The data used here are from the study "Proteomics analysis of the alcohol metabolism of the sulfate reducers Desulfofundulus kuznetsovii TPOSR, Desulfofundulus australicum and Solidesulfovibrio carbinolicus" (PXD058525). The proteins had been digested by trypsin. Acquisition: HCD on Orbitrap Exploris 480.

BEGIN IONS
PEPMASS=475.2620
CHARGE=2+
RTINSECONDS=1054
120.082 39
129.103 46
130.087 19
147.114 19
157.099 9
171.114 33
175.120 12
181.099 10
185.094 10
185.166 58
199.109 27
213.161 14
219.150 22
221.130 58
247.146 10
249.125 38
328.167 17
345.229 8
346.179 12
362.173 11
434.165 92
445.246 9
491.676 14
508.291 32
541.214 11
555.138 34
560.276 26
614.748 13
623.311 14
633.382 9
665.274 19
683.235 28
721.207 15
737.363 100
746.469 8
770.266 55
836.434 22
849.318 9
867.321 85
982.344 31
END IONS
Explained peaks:
| m/z | ion |
|---|---|
| 175.120 | y1+ |
| 185.166 | a2+ |
| 213.161 | b2+ |
| 345.229 | y3+ |
| 508.291 | y4+ |
| 737.363 | y6+ |
| 836.434 | y7+ |
Candidates, best first:
- LVNDYGIR: 0.99
Mods: none; Formula: C42H68N12O13; Explained intensity: 22%; Cleavages seen: 5 of 7; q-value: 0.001